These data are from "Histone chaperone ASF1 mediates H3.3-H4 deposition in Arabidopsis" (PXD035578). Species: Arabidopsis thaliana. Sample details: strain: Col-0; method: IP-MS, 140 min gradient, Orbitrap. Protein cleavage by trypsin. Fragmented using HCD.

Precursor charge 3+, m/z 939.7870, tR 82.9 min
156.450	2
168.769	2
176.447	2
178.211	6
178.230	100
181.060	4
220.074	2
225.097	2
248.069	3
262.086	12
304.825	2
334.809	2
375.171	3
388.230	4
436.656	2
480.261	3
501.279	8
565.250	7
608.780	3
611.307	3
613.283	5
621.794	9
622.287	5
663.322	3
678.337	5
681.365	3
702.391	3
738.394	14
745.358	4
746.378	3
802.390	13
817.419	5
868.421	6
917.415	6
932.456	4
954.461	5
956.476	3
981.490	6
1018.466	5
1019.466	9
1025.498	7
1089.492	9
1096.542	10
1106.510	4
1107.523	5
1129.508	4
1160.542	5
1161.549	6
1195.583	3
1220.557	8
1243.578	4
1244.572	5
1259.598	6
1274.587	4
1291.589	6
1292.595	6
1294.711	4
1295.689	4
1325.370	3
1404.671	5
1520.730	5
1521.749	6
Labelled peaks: 388.230 = y4; 702.391 = y7; 817.419 = y8; 932.456 = y9; 1019.466 = y10; 1106.510 = y11; 1220.557 = y12; 1291.589 = y13; 1404.671 = y14; 248.069 = b2; 1243.578 = b11; 622.287 = b11^2+; 1089.492 = y11-NH3; 613.283 = b11-H2O^2+; 663.322 = b12-NH3^2+; 220.074 = a2; 1244.572 = b11 iso1; 1292.595 = y13 iso1
Potential peptides:
1. C[+57.0215]SSVDWKPSPVVALANSSDDSQVAAAR - 0.90
Elemental formula: C118H189N35O43S
Theoretical neutral mass: 2816.3399 Da
Residues the ladder does not order: C1-S2, S3-V11, V12-A13, S21-V23, A24-R27